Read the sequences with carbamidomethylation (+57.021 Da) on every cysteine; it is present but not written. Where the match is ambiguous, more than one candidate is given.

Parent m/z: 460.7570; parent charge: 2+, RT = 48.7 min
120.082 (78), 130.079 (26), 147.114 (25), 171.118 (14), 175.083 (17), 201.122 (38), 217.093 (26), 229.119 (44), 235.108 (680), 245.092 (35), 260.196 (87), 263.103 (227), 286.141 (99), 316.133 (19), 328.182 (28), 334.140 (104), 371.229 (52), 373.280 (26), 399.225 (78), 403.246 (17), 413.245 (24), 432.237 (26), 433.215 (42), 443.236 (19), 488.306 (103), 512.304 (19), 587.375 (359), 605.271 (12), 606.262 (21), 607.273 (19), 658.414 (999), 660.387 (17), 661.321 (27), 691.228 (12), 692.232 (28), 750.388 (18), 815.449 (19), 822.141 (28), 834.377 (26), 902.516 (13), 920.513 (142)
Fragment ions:
- 120.082: F immonium
- 147.114: y1
- 201.122: DI-CO internal
- 229.119: DI internal
- 235.108: a2
- 245.092: b2-H2O
- 260.196: y2
- 263.103: b2
- 286.141: AVD internal
- 316.133: b3-H2O
- 328.182: VDI internal
- 334.140: b3
- 373.280: y3
- 399.225: AVDI internal
- 403.246: y7++
- 433.215: b4
- 488.306: y4
- 587.375: y5
- 658.414: y6
- 661.321: b6
- 920.513: parent
Putative peptide: DFAVDIIK (99%)
Molecular formula: C43H69N9O13
Calculated monoisotopic mass: 919.5015 Da
Precursor error: -2.2 ppm
Explained intensity: 88%
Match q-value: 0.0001
Precursor neutral mass: 919.499 Da
Order not fixed by the main ion series: none

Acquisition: Proteins were cut into peptides with trypsin.